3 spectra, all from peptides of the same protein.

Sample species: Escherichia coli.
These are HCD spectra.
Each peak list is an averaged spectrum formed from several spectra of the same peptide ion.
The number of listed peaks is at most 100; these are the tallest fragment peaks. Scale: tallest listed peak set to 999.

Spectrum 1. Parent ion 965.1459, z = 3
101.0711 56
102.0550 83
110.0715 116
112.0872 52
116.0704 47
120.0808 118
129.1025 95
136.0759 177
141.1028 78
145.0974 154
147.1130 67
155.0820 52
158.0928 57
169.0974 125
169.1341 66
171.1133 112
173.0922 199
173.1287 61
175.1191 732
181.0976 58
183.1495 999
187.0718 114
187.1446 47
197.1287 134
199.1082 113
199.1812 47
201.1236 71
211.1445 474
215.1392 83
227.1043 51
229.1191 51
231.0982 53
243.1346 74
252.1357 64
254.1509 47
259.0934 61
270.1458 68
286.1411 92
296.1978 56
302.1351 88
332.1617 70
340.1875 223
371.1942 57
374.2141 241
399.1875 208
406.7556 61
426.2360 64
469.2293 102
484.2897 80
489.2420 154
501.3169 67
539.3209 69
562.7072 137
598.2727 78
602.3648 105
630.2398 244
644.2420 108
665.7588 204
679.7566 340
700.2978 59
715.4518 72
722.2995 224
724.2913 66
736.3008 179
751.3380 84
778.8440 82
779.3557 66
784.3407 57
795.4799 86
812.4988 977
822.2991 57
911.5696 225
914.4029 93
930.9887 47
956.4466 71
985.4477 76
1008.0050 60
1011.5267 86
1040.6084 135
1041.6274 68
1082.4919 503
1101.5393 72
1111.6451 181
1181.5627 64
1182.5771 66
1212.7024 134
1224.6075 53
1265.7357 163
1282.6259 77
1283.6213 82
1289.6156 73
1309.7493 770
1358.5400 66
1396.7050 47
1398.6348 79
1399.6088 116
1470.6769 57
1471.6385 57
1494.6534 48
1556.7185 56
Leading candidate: PLEEEADTSNYALIPTAEVPLTNLVR with a potassium ion in place of a proton (+37.956 Da); the site is not settled, 99%
Fragment assignments:
E immonium 102.0550
R-NH3 immonium 112.0872
Y immonium 136.0759
internal TA-CO 145.0974
internal TA-H2O 155.0820
y1-NH3 158.0928
internal VP-CO 169.1341
internal PT-CO 171.1133
internal TA 173.0922
y1 175.1191
internal PT-H2O 181.0976
a2 183.1495
internal LT-CO 187.1446
internal VP 197.1287
internal PT 199.1082
internal EV-CO 201.1236
b2 211.1445
internal LT 215.1392
internal EV 229.1191
internal EE-CO 231.0982
internal LE 243.1346
internal PTA-H2O 252.1357
internal EE 259.0934
internal PTA 270.1458
internal TAE 302.1351
b3 340.1875
internal PTAE 399.1875
y7++ 406.7556
internal PLTN 426.2360
b4 469.2293
y4-NH3 484.2897
y4 501.3169
internal PLTNL 539.3209
b5 598.2727
y5 602.3648
y6 715.4518
y7-NH3 795.4799
y7 812.4988
b7 822.2991
y8 911.5696
y9 1040.6084
y9 13C 1041.6274
y10 1111.6451
y11 1212.7024
y12 1309.7493
b12 1358.5400

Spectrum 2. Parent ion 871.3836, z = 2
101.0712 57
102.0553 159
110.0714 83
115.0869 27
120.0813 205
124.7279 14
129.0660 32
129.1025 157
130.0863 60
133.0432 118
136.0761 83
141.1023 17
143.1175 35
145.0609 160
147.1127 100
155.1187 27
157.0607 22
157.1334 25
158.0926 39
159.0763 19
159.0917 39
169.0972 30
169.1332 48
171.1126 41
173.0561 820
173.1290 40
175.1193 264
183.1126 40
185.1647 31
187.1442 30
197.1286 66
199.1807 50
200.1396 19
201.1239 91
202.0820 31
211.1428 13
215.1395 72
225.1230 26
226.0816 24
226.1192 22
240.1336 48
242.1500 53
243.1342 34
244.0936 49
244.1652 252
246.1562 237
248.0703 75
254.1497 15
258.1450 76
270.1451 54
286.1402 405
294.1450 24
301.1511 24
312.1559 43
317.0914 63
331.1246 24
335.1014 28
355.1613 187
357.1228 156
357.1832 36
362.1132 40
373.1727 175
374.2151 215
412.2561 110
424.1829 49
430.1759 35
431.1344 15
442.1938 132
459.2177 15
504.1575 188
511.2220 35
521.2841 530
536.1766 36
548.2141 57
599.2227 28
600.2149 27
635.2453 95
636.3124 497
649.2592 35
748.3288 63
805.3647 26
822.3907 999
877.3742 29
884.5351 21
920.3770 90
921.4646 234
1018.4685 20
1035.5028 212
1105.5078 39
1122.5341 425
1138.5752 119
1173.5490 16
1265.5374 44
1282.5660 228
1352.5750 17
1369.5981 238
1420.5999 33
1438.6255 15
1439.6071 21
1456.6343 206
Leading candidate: (+43.01)-EISSC(+57.02)SNVWDFQAR, 99%
Fragment assignments:
Q immonium 101.0712
E immonium 102.0553
F immonium 120.0813
C(cam) immonium 133.0432
a1 145.0609
y1-NH3 158.0926
W immonium 159.0917
b1 173.0561
internal IS-CO 173.1290
y1 175.1193
internal IS-H2O 183.1126
internal IS 201.1239
internal SN 202.0820
y2 246.1562
internal SC(+57.02) 248.0703
a2 258.1450
b2 286.1402
internal SNV 301.1511
internal SSC(+57.02)-H2O 317.0914
internal SSC(+57.02) 335.1014
b3-H2O 355.1613
internal C(+57.02)SN 362.1132
b3 373.1727
y3 374.2151
b4-H2O 442.1938
y4 521.2841
y5 636.3124
y6-NH3 805.3647
y6 822.3907
b8 920.3770
y7 921.4646
y8-NH3 1018.4685
y8 1035.5028
y9-NH3 1105.5078
y9 1122.5341
y10-NH3 1265.5374
y10 1282.5660
y11-NH3 1352.5750
y11 1369.5981
y12-H2O 1438.6255
y12-NH3 1439.6071
y12 1456.6343

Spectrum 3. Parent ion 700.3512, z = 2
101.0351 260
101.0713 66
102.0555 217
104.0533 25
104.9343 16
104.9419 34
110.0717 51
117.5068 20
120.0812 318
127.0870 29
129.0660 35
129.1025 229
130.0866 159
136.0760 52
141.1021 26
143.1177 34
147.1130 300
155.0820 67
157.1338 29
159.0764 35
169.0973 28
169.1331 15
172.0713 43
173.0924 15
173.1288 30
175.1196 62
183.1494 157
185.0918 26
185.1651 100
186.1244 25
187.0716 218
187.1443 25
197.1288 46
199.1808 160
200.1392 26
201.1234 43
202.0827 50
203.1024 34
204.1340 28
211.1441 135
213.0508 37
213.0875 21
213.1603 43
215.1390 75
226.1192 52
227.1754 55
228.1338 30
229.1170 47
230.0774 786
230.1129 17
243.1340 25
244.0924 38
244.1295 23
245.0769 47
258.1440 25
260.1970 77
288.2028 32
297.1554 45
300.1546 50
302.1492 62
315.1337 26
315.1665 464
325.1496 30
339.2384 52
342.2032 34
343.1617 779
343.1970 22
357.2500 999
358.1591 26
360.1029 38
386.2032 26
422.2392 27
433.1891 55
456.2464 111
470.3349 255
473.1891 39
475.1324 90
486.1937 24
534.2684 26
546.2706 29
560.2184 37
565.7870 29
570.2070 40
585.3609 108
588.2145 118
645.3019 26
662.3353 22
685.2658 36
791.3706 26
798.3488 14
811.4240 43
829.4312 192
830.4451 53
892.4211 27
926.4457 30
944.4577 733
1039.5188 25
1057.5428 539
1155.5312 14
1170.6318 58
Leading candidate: (+43.01)-GEIIDEDDLPIK, 99%
Fragment assignments:
b1 101.0351
E immonium 102.0555
y1-H2O 129.1025
y1-NH3 130.0866
y1 147.1130
internal LP-CO 183.1494
internal II-CO 199.1808
internal ID-CO 201.1234
a2 202.0827
internal LP 211.1441
internal EI-CO 215.1390
internal II 227.1754
internal ID 229.1170
b2 230.0774
internal EI 243.1340
internal DE 245.0769
y2 260.1970
a3 315.1665
b3-H2O 325.1496
y3-H2O 339.2384
internal IID 342.2032
b3 343.1617
y3 357.2500
internal IDE 358.1591
internal DED 360.1029
b4 456.2464
y4 470.3349
internal IDED 473.1891
internal DEDD 475.1324
y5 585.3609
y7-H2O 811.4240
y7 829.4312
y7 13C 830.4451
y8-H2O 926.4457
y8 944.4577
y9 1057.5428
y10 1170.6318

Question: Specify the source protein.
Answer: Serine--tRNA ligase (serS, P0A8L1).

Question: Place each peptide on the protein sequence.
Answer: PLEEEADTSNYALIPTAEVPLTNLVR (222-247), GEIIDEDDLPIK (248-259), EISSCSNVWDFQAR (355-368).

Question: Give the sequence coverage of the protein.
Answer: Out of 430 residues, 52; that is 12%.